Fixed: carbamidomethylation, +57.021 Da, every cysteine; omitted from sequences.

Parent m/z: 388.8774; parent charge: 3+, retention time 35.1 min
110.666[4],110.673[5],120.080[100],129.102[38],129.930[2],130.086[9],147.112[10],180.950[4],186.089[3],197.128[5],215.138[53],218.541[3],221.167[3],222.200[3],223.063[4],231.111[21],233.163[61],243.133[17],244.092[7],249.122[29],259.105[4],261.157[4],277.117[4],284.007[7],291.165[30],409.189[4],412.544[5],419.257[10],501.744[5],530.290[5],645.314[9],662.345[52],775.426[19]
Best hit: IEFINEKGSK
Estimated confidence: 0.99
Chemical formula: C52H85N13O17
Monoisotopic mass: 1163.6186 Da
Explained intensity: 85%
Protein: Nuclear protein AMMECR1 (AMMECR1, Q9Y4X0)
Position in protein: 241-250
Observed mass: 1163.610 Da
Order not shown by the fragments: I1-E2, N5-E6, G8-S9
Annotation:
* 147.112 = y_1
* 291.165 = y_3
* 419.257 = y_4
* 662.345 = y_6
* 775.426 = y_7
* 243.133 = b_2
* 129.102 = y_1-H2O
* 130.086 = y_1-NH3
* 530.290 = y_5-H2O
* 645.314 = y_6-NH3
* 215.138 = a_2
* 233.163 = FI-CO internal
* 244.092 = NE internal
* 249.122 = EF-CO internal
* 259.105 = EF-H2O internal
* 261.157 = FI internal
* 277.117 = EF internal
* 120.080 = immonium F

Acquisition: Source organism: Homo sapiens. Cleaved with trypsin. Fragmentation = HCD.